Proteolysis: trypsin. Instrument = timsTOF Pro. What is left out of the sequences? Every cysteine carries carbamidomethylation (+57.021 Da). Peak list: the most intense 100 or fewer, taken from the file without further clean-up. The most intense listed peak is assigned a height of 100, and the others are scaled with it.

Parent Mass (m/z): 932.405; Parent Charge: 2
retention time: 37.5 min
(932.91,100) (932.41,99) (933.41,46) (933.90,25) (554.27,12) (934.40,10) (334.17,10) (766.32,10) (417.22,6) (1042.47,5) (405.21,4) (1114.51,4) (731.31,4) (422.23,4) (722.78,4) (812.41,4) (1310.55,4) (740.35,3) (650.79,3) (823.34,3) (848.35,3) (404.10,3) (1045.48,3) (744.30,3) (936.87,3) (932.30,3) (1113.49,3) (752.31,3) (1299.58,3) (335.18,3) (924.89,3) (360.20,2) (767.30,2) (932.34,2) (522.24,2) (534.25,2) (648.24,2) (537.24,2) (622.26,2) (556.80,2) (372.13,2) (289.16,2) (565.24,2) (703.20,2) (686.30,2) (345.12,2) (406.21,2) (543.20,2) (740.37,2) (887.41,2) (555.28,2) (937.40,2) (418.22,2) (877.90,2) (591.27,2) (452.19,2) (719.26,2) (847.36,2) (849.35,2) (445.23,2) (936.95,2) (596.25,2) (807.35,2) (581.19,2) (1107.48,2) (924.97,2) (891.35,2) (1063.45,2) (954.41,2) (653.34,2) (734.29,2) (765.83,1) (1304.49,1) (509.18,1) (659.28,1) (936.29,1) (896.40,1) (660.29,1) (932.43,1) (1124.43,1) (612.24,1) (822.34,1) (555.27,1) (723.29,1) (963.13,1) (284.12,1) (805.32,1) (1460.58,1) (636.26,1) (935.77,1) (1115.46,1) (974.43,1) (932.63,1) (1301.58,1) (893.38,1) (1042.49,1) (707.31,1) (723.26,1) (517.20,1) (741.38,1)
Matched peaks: 289.16 -> y(2), 360.20 -> y(3), 417.22 -> y(4), 554.27 -> y(5), 653.34 -> y(6), 740.37 -> y(7), 1042.49 -> y(10), 1299.58 -> y(13), 765.83 -> y(15)++, 847.36 -> y(16)++, 334.17 -> b(3), 405.21 -> b(4), 565.24 -> b(5), 622.26 -> b(6), 822.34 -> b(8), 893.38 -> b(9), 1124.43 -> b(11), 1310.55 -> b(13), 954.41 -> y(9)-NH3, 932.41 -> precursor++, 406.21 -> b(4) M+1, 555.27 -> y(5) M+1, 932.91 -> precursor++ M+1, 933.41 -> precursor++ M+2, 933.90 -> precursor++ M+3
Best match: GLYACGEAACASVHGANR
Posterior probability: 0.99
PTMs: only the fixed ones
Backbone bonds with an ion: 13 of 17
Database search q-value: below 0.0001